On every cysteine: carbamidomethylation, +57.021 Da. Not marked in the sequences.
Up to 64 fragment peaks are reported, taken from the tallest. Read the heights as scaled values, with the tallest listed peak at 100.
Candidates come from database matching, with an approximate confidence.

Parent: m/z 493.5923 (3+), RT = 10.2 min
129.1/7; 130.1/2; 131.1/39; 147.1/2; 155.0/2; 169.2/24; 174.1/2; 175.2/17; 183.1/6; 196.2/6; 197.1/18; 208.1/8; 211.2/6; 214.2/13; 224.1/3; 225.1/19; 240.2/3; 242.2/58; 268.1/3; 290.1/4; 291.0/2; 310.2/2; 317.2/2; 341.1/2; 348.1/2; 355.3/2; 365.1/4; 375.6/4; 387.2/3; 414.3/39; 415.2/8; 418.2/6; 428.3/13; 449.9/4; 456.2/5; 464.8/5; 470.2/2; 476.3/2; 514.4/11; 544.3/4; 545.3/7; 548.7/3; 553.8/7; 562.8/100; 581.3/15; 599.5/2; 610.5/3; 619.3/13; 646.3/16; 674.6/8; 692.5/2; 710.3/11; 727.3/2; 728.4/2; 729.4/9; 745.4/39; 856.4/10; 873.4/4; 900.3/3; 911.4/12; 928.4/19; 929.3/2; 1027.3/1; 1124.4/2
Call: QLLTKKTSECDR
Estimated confidence: confident, 99%
Bonds covered: 4 of 11 | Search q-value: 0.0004 | Precursor neutral mass: 1477.755 Da | Residues the ladder does not order: Q1-L2, K5-D11
Annotated peaks:
175.2,y1
1124.4,y9
562.8,y9²⁺
619.3,y10²⁺
242.2,b2
355.3,b3
456.2,b4
553.8,y9-H2O²⁺
224.1,b2-H2O
225.1,b2-NH3
214.2,a2
428.3,a4

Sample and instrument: Proteins were cut into peptides with trypsin. The peptides were measured on Orbitrap Fusion Lumos. Expect fragment mass errors of up to 0.5 m/z.